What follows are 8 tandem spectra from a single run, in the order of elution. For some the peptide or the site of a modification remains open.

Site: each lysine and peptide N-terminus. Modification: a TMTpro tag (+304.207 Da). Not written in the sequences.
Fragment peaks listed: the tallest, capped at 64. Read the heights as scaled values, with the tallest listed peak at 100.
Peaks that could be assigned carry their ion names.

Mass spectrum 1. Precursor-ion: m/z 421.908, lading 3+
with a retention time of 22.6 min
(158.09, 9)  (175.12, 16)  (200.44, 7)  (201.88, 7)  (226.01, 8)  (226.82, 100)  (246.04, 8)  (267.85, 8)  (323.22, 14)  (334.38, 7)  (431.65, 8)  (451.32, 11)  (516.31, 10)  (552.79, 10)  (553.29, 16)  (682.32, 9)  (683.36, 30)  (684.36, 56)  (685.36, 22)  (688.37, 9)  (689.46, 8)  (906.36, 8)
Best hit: not identified

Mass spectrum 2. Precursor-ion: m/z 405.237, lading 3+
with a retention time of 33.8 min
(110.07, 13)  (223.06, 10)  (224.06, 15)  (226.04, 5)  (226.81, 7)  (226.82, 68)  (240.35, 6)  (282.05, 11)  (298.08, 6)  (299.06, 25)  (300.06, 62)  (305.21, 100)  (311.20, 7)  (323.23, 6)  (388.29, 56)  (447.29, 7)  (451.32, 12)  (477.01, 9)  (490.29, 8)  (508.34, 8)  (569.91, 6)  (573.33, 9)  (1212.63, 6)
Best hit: not identified

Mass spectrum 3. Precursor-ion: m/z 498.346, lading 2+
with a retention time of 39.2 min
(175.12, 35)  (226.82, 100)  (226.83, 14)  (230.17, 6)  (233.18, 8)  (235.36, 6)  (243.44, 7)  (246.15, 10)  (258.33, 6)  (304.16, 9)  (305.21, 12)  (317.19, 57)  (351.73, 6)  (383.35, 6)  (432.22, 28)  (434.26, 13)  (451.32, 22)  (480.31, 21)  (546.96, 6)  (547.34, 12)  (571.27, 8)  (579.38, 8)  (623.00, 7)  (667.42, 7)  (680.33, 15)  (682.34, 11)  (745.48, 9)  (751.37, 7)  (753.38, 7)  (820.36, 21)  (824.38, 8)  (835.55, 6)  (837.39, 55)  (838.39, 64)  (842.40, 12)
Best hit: not identified

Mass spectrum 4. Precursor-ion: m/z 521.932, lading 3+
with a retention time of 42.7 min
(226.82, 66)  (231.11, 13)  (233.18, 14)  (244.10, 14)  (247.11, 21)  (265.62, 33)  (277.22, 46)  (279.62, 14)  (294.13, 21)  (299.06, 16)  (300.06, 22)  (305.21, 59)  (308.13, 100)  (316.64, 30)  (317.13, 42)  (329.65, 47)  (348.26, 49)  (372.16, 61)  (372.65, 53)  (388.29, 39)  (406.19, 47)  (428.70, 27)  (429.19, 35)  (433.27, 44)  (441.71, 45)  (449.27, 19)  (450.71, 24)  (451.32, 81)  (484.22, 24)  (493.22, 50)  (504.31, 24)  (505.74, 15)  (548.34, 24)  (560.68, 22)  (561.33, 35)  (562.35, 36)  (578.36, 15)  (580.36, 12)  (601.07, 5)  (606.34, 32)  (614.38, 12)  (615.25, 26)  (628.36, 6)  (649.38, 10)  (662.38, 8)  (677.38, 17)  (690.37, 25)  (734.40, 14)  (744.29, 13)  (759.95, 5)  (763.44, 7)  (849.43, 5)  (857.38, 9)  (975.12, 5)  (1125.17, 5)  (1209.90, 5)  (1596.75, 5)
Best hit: none found

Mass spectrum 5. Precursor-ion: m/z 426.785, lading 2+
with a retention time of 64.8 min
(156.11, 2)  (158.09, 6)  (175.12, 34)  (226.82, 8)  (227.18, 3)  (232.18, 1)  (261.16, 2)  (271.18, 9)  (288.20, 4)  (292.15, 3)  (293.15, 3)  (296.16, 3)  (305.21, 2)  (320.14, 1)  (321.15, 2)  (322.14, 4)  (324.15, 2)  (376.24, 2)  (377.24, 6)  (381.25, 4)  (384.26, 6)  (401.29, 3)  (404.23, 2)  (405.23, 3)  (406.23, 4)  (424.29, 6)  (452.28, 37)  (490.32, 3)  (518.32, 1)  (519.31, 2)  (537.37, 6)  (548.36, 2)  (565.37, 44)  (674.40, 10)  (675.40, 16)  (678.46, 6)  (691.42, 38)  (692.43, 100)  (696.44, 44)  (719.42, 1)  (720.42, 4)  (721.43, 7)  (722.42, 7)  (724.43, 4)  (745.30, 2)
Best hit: unidentified

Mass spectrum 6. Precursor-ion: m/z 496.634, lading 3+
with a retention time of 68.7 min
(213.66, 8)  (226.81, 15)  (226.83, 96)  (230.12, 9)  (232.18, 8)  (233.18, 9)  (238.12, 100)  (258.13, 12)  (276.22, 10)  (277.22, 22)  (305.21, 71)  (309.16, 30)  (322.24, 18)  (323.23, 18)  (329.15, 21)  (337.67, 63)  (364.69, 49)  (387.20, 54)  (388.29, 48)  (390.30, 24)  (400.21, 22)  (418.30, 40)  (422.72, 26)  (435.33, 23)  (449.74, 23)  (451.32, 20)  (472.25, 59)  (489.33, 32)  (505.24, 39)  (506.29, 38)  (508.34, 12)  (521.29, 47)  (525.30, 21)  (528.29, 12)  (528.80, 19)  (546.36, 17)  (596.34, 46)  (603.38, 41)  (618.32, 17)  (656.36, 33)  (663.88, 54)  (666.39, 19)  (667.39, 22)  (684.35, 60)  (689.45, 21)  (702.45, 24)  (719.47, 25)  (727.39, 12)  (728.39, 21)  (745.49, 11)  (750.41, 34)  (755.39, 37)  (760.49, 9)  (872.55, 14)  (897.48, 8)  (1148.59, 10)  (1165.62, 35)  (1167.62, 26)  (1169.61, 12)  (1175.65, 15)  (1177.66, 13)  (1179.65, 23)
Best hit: no reliable match

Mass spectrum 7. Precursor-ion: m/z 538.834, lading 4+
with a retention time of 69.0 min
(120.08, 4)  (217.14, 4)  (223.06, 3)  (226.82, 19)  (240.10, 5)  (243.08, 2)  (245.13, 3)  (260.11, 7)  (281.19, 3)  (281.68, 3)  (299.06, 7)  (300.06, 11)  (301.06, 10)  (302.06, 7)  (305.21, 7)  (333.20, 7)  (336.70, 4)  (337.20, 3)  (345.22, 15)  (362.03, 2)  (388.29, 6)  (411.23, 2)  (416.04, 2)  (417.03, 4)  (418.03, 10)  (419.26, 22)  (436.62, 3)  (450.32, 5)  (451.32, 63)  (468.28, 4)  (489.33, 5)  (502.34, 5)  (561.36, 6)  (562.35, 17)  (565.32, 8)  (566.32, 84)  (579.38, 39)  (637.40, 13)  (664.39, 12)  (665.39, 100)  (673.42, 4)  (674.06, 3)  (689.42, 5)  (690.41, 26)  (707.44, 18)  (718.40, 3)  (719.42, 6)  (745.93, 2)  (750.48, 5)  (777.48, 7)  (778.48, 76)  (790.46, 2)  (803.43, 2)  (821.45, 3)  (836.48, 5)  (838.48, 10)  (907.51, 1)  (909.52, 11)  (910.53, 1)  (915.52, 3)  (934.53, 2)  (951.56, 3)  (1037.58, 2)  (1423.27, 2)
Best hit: unassigned
Some peaks fit a peptide that may have been co-isolated: NFVLMQQK [z=3] - y1 451.32, b2 566.32, y2 579.38, b3 665.39, y3 707.44, b4 778.48, y4 838.48, b5 909.52, y5 951.56, b6 1037.58

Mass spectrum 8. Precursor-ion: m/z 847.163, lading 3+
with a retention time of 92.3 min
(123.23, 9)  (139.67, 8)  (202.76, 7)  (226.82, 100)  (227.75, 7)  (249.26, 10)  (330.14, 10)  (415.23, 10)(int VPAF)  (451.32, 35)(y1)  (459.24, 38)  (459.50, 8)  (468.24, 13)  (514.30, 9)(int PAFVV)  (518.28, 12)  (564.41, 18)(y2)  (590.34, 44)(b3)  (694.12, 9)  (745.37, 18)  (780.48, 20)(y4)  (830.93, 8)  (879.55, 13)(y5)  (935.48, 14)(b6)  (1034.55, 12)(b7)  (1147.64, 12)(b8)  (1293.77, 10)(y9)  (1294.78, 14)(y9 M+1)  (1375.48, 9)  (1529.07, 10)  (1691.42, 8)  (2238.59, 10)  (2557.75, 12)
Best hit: ADVPTM(ox)VLVPAFVVSELK - 0.99
Modified residues: oxidation on M6; Molecular formula: C105[13C]14H197N21[15N]4O32S; Matched intensity: 41%; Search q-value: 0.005; Source protein: Flagellar biosynthetic protein FliP (fliP, Q6MI49); Order not fixed by the main ion series: A1-V3, P4-M6, P10-V13, S15-E16

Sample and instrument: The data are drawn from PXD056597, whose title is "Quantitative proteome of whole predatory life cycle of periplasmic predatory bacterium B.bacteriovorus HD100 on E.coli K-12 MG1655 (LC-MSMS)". The sample was obtained from Bdellovibrio bacteriovorus HD100. Conditions of this sample: strain: HD100 and K-12 MG1655; material: cell pellet; genotype: wild type; medium: Ca/HEPES buffer. The sample was digested using trypsin. Spectra were acquired on Orbitrap Fusion Lumos.